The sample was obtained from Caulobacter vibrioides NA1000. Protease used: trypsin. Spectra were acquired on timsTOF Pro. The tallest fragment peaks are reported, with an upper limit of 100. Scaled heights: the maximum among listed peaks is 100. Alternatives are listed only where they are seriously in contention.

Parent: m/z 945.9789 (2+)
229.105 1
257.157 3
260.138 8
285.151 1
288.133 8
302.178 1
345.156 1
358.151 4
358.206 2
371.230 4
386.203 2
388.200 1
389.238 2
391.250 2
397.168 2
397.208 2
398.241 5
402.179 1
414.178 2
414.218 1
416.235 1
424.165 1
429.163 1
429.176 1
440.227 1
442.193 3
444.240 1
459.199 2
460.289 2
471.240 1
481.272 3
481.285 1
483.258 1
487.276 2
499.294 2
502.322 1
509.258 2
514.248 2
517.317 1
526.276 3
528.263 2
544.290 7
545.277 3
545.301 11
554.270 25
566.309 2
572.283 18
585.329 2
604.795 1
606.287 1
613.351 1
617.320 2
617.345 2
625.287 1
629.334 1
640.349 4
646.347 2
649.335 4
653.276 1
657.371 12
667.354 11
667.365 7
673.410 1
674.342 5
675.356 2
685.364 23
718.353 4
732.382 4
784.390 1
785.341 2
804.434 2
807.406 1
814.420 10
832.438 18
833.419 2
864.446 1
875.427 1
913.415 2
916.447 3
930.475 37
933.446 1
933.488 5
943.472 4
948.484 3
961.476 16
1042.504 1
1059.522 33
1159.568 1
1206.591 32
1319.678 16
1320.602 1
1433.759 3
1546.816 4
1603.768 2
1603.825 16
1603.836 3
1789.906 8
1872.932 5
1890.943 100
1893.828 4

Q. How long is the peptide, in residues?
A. 17 amino acid residues.

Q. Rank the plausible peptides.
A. TWGGGLLFEPTDDIEIK
Match confidence: 0.99
Alternative assignments: none

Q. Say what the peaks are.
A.
- p, 1890.94
- y8, 930.48
- y9, 1059.52
- y10, 1206.59
- b6-18, 554.27
- b7, 685.36
- b6, 572.28
- b8, 832.44
- b9, 961.48
- y15, 1603.83
- y11, 1319.68
- a7, 657.37
- b7-18, 667.35
- b8-18, 814.42
- y16, 1789.91
- b2, 288.13
- a2, 260.14
- a6, 544.29
- a9, 933.49
- y14, 1546.82
- y6, 732.38
- internal-WGGG, 358.15
- b9-18, 943.47
- y3-18, 371.23
- y3, 389.24
- b5, 459.20
- y7, 833.42
- y5, 617.35
- b4, 402.18
- b11, 1159.57
- b3, 345.16
- y9-17, 1042.50
- internal-PTDD, 429.16
- y4, 502.32

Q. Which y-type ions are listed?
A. y3, y4, y5, y6, y7, y8, y9, y10, y11, y14, y15 and y16.

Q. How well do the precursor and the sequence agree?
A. The calculated m/z is 945.9778, so the error is +1.1 ppm.

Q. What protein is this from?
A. TonB-dependent receptor (CCNA_00615, A0A0H3C5V2), residues 729 to 745.